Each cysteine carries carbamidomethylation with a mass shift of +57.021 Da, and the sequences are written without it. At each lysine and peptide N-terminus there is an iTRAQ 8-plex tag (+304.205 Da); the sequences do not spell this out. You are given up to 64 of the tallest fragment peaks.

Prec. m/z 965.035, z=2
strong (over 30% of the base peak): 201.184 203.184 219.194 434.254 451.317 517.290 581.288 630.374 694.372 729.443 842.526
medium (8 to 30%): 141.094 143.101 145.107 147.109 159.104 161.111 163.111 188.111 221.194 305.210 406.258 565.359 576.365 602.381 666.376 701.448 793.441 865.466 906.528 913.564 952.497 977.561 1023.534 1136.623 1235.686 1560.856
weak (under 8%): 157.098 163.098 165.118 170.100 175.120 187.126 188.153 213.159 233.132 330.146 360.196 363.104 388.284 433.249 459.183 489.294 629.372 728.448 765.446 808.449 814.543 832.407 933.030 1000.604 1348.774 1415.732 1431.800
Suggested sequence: EM[+15.9949]IVLASGNENK [firm]
PTMs: oxidation on M2; Intensity explained: 59%; Backbone bonds with an ion: 10 of 11; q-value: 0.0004; Protein match: Uncharacterized protein (PTTT1_LOCUS30580, A0A8J9X5B4); Protein's organism: Phaeodactylum tricornutum; Residues whose order the peaks leave open: N9-E10
Assignments:
305.21 intact tag
360.20 internal M[+15.9949]IV
406.26 a1
434.25 b1
451.32 y1
517.29 b2-CH4SO
565.36 y2
581.29 b2
630.37 b3-CH4SO
666.38 a3
694.37 b3
729.44 b4-CH4SO
765.45 a4
793.44 b4
808.45 y4
842.53 b5-CH4SO
865.47 y5
906.53 b5
913.56 b6-CH4SO
933.03 p-CH4SO++
952.50 y6
977.56 b6
1023.53 y7
1136.62 y8
1235.69 y9
1348.77 y10
1431.80 y11-CH4SO

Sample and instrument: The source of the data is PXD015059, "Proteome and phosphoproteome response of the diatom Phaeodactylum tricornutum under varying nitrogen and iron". The analysed material came from Phaeodactylum tricornutum. Trypsin digestion, iTRAQ 8-plex labelling, fractionation, IMAC phosphopeptide enrichment for phospho runs, LC-MS/MS on LTQ Orbitrap Velos or Velos Pro. The sample was digested using trypsin. Instrument: LTQ Orbitrap Velos.